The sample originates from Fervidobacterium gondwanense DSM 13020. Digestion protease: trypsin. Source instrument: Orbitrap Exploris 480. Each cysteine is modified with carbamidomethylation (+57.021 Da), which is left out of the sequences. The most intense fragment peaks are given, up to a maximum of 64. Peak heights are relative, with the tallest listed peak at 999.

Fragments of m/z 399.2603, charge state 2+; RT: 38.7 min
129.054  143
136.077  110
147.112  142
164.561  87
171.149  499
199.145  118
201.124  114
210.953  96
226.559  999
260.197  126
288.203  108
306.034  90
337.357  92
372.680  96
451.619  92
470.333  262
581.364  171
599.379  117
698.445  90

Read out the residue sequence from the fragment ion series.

For precursor m/z 399.2603 and charge 2+: neutral mass 796.506 Da.

For the y series, read from the C-terminus and start from water plus a proton (19.018):
y1 147.112: +128.094 = K
y2 260.197: +113.085 = L/I
y4 470.333: +210.136 = maybe L/I + P; order not shown
y5 599.379: +129.046 = E
y6 698.445: +99.066 = V
From the last y ion up to MH+: 99.07 = V

These singly charged ions give only part of the sequence: VVE[210.136 Da]LK. L = Leu or Ile.

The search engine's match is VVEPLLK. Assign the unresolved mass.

Gap 210.136 -> PL (210.137)
Total: 796.506 Da calculated, 796.506 Da from the precursor.

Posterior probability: 0.99
Fragment ions:
| m/z | ion |
|---|---|
| 147.112 | y1 |
| 171.149 | a2 |
| 199.145 | b2 |
| 260.197 | y2 |
| 470.333 | y4 |
| 581.364 | y5-H2O |
| 599.379 | y5 |
| 698.445 | y6 |